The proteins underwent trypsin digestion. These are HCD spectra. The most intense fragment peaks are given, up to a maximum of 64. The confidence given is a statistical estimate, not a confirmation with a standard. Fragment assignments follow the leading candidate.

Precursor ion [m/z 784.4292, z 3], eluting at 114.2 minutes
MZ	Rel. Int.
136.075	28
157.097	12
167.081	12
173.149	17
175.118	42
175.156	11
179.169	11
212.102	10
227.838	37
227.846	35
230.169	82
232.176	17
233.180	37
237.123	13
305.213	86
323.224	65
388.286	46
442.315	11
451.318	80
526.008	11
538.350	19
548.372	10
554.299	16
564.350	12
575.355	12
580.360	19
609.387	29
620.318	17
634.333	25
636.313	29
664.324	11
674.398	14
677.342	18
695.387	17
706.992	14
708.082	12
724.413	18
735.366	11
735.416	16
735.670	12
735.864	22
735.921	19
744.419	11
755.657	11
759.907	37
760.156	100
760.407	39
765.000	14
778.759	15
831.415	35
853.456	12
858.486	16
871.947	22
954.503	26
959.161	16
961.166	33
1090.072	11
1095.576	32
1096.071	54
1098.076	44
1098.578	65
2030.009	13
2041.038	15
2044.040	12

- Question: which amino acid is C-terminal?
  Lysine, i.e. K.

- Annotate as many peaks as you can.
    305.213 cleaved tag
  451.318 y1
  538.350 y2
  609.387 y3
  634.333 b6-NH3(2+)
  636.313 b3
  724.413 y4
  778.759 precursor-NH3(3+)
  853.456 y5
  858.486 y10(2+)
  871.947 b10(2+)
  954.503 y6

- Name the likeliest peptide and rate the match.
  (+304.21)-SEDK(+304.21)ESLTEDASK(+304.21)
Probability: 0.99
Alternatives: none found

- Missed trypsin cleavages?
  1, on the C-terminal side of K4.

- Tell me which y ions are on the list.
  y1, y2, y3, y4, y5, y6 and y10.

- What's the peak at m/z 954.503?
  The peak at m/z 954.503 is assigned to y6, which represents the last 6 residues (TEDASK), charge 1+.

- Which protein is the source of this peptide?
  Fanconi anemia group D2 protein (FANCD2, Q9BXW9), residues 10 to 22.